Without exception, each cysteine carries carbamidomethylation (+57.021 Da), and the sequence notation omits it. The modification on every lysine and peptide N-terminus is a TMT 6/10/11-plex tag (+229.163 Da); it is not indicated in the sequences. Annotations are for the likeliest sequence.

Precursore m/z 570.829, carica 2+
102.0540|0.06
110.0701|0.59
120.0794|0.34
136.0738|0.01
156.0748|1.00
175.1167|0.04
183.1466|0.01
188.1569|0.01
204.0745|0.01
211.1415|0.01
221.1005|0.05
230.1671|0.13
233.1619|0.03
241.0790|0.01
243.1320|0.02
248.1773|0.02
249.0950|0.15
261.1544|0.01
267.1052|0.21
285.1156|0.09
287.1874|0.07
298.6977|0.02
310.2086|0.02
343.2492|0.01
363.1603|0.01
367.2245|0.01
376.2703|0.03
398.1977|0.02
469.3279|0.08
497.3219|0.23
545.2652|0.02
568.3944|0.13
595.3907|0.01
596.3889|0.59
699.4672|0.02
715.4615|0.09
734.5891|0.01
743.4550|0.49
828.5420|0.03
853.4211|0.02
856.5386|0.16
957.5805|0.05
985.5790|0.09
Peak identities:
- 102.0540: imm E
- 110.0701: imm H
- 120.0794: imm F
- 156.0748: y1
- 183.1466: internal PL-28
- 211.1415: internal PL
- 230.1671: whole tag
- 233.1619: internal FL-28
- 243.1320: internal LE
- 261.1544: internal FL
- 267.1052: y2-18
- 285.1156: y2
- 287.1874: b1
- 310.2086: internal PLV
- 398.1977: y3
- 469.3279: a3
- 497.3219: b3
- 545.2652: y4
- 568.3944: a4
- 596.3889: b4
- 715.4615: a5
- 743.4550: b5
- 828.5420: a6
- 856.5386: b6
- 957.5805: a7
- 985.5790: b7
Best candidate: GPLVFLEH
Posterior probability: 0.99
Alternative assignments: none
Modifications: only the fixed ones | Calculated monoisotopic mass: 1139.6542 Da | Share of listed intensity explained: 91% | Backbone bonds with an ion: 6 of 7 | Protein match: serine--tRNA ligase (NEMVEDRAFT_v1g239510, A7RN37) | Residues whose order the peaks leave open: P2-L3

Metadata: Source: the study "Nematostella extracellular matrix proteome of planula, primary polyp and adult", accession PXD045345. Taxonomy: Nematostella vectensis. Sample conditions: material: decellularized mesoglea (extracellular matrix). Proteins were digested with trypsin. For these measurements the instrument was Q Exactive.